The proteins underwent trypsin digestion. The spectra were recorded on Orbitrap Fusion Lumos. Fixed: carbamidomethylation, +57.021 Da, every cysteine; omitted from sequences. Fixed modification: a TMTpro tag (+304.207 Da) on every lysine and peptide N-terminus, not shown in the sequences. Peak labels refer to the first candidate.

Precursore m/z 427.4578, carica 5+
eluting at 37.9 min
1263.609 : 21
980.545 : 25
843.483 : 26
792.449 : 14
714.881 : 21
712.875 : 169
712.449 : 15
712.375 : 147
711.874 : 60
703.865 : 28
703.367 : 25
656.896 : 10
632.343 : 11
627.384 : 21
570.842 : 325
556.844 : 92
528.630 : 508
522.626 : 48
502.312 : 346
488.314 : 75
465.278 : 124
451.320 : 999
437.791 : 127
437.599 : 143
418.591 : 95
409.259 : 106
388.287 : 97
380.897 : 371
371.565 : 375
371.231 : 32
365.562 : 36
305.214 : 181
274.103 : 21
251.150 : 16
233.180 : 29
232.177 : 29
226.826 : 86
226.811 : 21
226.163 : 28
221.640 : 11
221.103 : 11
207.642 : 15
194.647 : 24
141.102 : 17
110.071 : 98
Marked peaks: {"y1": 451.320, "y1++": 226.163, "b1++": 221.640, "b2++": 437.791, "b3++": 502.312, "b4++": 570.842, "b4+++": 380.897, "b5++": 627.384, "b5+++": 418.591, "b6+++": 437.599, "b9++": 792.449, "b9+++": 528.630, "internal HL": 251.150, "internal TGD": 274.103, "imm. H": 110.071, "tag ion": 305.214}
Best match: HKEHLGTGDVK - secure, 98%
PTMs: only the fixed ones
Molecular formula: C76[13C]21H160N20[15N]6O26
Calculated monoisotopic mass: 2132.2524 Da
Precursor error: +0.1 ppm
Matched intensity: 65%
Cleavages seen: 8 of 10
Observed mass: 2132.253 Da
Residues the ladder does not order: T7-D9